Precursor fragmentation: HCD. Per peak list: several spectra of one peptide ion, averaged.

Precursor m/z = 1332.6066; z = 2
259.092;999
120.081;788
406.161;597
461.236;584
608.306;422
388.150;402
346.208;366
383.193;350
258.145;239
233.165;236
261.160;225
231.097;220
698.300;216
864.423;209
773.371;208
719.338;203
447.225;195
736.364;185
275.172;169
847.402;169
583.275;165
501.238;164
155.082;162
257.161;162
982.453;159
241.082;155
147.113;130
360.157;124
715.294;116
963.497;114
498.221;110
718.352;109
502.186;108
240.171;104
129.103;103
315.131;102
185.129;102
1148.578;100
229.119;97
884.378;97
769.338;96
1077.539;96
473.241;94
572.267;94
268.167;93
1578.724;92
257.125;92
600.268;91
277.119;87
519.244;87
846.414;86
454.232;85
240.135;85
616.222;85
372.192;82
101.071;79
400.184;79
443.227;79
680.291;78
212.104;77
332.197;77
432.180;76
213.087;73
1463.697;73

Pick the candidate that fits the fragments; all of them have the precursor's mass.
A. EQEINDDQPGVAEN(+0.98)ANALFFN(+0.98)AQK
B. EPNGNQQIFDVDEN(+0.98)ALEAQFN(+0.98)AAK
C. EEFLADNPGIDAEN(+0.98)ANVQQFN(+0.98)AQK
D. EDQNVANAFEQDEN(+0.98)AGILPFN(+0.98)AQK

C fits best. Matched b and y ions: 5 for A, 1 for B, 16 for C and 5 for D.

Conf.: probable
Other candidates: EEFLADN(+0.98)PGIDAENANVQQFN(+0.98)AQK - unlikely
Fragment annotation (first sequence): 101.071 immonium Q, 120.081 immonium F, 129.103 y1-H2O, 147.113 y1, 155.082 int(PG), 185.129 int(LA), 212.104 int(NP), 229.119 int(ID), 231.097 a2, 233.165 int(FL-CO), 241.082 b2-H2O, 257.125 int(QQ), 257.161 y2-H2O, 258.145 y2-NH3, 259.092 b2, 261.160 int(FL), 268.167 int(PGI), 275.172 y2, 277.119 int(EF), 315.131 int(N(+0.98)AQ), 332.197 int(FLA), 346.208 y3, 383.193 int(PGID), 388.150 b3-H2O, 400.184 int(N(+0.98)ANV), 406.161 b3, 443.227 y4-H2O, 447.225 int(FLAD), 454.232 int(PGIDA), 461.236 y4, 501.238 b4-H2O, 519.244 b4, 572.267 b5-H2O, 583.275 int(PGIDAE), 608.306 y5, 719.338 y6-NH3, 736.364 y6, 846.414 y15++, 847.402 y7-NH3, 864.423 y7, 963.497 y8, 1077.539 y9, 1148.578 y10, 1463.697 y13, 1578.724 y14